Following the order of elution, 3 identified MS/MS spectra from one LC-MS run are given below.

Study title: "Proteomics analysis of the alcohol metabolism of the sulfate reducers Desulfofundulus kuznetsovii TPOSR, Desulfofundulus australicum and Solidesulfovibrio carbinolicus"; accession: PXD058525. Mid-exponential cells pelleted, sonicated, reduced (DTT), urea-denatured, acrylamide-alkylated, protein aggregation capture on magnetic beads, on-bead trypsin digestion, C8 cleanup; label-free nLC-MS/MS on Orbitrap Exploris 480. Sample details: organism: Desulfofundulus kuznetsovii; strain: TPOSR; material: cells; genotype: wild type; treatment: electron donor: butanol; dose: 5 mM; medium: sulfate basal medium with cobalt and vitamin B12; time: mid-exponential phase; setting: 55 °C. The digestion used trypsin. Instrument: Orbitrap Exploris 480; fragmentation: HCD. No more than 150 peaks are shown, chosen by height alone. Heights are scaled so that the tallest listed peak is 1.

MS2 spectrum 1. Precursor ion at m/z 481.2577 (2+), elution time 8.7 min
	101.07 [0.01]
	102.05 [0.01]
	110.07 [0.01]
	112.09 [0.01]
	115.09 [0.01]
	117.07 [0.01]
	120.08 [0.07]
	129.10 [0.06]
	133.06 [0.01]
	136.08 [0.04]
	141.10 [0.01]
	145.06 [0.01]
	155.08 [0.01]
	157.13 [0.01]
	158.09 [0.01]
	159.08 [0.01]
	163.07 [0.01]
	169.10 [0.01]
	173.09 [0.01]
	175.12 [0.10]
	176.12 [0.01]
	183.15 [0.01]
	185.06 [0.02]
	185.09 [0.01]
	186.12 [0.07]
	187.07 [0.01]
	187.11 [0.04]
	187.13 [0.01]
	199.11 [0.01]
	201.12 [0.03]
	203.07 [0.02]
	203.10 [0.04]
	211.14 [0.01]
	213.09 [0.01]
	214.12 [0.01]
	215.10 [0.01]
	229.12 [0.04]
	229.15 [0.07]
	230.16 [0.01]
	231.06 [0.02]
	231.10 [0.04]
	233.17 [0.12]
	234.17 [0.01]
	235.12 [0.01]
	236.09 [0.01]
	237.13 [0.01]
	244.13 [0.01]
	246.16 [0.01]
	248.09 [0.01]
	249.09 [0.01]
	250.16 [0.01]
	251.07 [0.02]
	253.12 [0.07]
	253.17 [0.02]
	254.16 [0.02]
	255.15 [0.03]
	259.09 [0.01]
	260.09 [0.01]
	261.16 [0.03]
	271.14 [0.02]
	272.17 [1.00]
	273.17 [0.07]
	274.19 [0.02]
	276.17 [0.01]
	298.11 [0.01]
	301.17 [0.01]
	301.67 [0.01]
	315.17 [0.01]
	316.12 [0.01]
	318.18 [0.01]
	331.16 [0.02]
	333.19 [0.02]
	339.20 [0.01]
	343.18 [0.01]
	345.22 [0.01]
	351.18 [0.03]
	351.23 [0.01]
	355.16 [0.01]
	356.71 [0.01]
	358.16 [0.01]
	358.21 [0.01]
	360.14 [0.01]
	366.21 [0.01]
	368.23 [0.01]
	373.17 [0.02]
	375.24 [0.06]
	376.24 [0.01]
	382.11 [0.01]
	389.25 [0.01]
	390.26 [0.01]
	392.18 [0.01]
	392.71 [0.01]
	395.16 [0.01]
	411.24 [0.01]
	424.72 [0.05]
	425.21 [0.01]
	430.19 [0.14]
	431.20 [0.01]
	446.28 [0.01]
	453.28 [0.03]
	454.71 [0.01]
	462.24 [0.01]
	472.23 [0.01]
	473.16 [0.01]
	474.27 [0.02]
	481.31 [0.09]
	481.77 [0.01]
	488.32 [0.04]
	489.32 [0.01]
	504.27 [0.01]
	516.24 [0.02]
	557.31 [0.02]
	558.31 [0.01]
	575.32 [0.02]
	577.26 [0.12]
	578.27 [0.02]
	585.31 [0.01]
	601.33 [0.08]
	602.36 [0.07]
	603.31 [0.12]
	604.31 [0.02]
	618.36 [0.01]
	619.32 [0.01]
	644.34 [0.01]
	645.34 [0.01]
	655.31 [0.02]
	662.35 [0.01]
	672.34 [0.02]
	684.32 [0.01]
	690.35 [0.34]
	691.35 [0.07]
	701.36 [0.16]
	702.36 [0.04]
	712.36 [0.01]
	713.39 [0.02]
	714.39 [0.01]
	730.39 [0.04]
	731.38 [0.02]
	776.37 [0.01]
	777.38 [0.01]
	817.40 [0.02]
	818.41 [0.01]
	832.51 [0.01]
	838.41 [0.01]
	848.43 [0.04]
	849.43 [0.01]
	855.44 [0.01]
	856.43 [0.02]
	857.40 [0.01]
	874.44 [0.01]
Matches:
* LFGKEDPR	0.99
Elemental formula: C43H68N12O13; Termini: one end was not made by the enzyme; Order taken from the database: none
Annotation:
272.17  y2
690.35  b6
701.36  y6
430.19  int(GKED)
233.17  a2
175.12  y1
186.12  int(GK)
120.08  imm(F)
691.35  b6 M+1
273.17  y2 M+1
424.72  y7++
848.43  y7
702.36  y6 M+1
261.16  b2
255.15  y2-NH3
351.18  y6++
516.24  y4
254.16  y2-H2O
557.31  b5-H2O
373.17  int(KED)
575.32  b5
672.34  b6-H2O
333.19  int(FGK)
425.21  y7++ M+1
431.20  int(GKED) M+1
318.18  b3
446.28  b4
644.34  y5
158.09  y1-NH3
662.35  a6
849.43  y7 M+1
234.17  a2 M+1
315.17  int(GKE)
112.09  imm(R-NH3)
213.09  int(DP)
187.13  int(GK) M+1
462.24  int(FGKE)
185.09  int(DP-CO)
558.31  b5-H2O M+1
102.05  imm(E)
645.34  y5 M+1
684.32  y6-NH3
355.16  int(KED-H2O)
176.12  y1 M+1

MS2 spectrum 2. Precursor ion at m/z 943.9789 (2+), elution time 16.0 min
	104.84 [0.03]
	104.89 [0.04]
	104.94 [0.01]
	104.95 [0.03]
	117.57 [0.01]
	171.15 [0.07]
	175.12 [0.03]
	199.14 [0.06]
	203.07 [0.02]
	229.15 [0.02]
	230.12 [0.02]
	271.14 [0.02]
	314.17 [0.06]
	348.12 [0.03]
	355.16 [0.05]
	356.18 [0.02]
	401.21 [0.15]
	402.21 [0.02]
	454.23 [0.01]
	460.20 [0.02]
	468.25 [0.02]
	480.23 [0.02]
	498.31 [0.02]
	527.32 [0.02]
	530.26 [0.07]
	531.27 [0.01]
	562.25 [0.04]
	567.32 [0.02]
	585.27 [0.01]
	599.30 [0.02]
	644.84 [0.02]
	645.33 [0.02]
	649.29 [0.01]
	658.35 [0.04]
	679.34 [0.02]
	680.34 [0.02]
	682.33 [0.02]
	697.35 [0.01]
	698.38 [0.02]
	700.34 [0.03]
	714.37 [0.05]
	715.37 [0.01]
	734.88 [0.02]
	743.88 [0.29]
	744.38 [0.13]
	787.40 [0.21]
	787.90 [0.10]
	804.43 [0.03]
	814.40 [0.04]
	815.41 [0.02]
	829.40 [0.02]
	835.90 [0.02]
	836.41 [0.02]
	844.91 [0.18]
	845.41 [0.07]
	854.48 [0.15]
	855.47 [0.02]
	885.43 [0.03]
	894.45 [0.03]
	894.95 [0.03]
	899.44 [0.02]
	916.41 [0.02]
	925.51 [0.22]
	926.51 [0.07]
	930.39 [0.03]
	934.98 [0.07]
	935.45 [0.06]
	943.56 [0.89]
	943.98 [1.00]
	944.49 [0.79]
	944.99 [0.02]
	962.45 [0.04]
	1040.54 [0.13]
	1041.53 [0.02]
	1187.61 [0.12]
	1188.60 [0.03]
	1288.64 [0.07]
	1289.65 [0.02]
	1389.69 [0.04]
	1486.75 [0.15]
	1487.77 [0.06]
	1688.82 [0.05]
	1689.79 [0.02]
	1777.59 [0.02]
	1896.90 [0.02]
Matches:
* VVDSPTTFDAPVKEPER	0.99
Elemental formula: C83H131N21O29; Termini: one end was not made by the enzyme; Order taken from the database: S4-P5, P11-V12, P15-E16
Annotation:
943.98  precursor++
743.88  b14++
925.51  y8
787.40  y14++
844.91  y15++
1486.75  b14
401.21  y3
854.48  y7
1040.54  y9
744.38  b14++ M+1
1187.61  y10
787.90  y14++ M+1
530.26  y4
926.51  y8 M+1
1288.64  y11
845.41  y15++ M+1
934.98  precursor-H2O++
171.15  a2
1487.77  b14 M+1
199.14  b2
314.17  b3
1688.82  y15
962.45  b9
1389.69  y12
658.35  y5
562.25  int(PTTFD)
175.12  y1
894.95  y16++ M+1
700.34  b7
894.45  y16++
885.43  y16-H2O++
835.90  y15-H2O++
734.88  b14-H2O++
402.21  y3 M+1
1289.65  y11 M+1
829.40  b8-H2O
203.07  int(DS)
644.84  y11++
682.33  b7-H2O
836.41  y15-H2O++ M+1
599.30  b6
531.27  y4 M+1

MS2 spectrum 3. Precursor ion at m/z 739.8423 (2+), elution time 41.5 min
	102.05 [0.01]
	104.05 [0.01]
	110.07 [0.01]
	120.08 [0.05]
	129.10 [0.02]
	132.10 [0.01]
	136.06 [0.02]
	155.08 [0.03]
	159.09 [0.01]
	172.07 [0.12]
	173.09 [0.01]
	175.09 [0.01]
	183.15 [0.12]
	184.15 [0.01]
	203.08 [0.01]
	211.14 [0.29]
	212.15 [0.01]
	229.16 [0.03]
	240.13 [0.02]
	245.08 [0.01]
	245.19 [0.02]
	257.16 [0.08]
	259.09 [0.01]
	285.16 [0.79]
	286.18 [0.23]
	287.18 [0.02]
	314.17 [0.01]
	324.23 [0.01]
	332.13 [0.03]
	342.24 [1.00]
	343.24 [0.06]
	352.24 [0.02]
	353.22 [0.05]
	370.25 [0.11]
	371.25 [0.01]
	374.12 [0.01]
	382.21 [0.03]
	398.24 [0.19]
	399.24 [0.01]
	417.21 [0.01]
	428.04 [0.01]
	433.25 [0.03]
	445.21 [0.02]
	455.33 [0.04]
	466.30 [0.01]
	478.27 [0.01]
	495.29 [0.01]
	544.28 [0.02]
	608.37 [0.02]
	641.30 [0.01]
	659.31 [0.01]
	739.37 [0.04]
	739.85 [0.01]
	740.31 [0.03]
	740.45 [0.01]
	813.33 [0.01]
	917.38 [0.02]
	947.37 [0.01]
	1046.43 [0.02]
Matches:
* MAELVDEEEFPGL	0.90
Elemental formula: C65H99N13O24S; Termini: one end was not made by the enzyme; Order taken from the database: M1-A2, P11-G12
Annotation:
286.18  y3
120.08  imm(F)
433.25  y4
332.13  b3
544.28  b5
445.21  b4
1046.43  b9
287.18  y3 M+1
917.38  b8
104.05  imm(M)
102.05  imm(E)
175.09  a2
203.08  b2
132.10  y1
641.30  b6-H2O
659.31  b6